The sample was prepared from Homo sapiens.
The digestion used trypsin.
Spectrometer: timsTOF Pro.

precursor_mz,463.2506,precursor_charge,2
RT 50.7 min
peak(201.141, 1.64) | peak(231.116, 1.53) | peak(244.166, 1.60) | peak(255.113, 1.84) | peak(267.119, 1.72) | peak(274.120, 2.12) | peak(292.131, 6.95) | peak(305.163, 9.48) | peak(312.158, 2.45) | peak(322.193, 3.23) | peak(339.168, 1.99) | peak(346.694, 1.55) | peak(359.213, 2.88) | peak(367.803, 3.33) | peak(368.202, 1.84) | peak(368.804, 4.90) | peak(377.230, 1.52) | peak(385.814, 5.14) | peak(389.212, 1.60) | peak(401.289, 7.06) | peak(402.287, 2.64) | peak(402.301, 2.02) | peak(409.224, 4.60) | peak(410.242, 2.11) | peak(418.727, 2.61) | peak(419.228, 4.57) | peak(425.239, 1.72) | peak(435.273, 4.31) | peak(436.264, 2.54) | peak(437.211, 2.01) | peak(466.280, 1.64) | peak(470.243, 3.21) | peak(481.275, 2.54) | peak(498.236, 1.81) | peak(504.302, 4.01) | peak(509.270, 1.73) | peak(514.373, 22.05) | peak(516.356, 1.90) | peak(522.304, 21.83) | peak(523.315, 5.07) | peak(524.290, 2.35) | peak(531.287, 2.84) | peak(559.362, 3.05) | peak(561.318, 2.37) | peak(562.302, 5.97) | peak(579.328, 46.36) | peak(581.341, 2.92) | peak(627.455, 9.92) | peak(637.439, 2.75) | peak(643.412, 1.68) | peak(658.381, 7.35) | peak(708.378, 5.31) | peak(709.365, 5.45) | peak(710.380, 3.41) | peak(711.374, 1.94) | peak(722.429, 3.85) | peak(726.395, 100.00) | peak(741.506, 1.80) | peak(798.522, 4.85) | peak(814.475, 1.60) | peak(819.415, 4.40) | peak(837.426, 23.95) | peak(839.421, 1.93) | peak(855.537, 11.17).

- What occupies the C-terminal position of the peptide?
  R, arginine.

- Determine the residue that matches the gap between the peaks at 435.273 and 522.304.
  Gap: 87.031 | Match: serine (S) | Residue mass: 87.032

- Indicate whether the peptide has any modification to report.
  No, nothing to report.

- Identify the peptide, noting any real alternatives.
  1. AQFGSLFR, 0.98

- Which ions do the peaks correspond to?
  322.193 = y2, 435.273 = y3, 522.304 = y4, 579.328 = y5, 726.395 = y6, 305.163 = y2-NH3, 504.302 = y4-H2O, 561.318 = y5-H2O, 562.302 = y5-NH3, 708.378 = y6-H2O, 709.365 = y6-NH3, 837.426 = y7-NH3, 418.727 = y7-H2O^2+, 274.120 = FGS-H2O internal, 292.131 = FGS internal

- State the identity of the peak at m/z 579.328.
  The peak at m/z 579.328 comes from y5, that is, the last 5 residues (GSLFR), charge 1+.

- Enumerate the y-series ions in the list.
  y2, y3, y4, y5 and y6.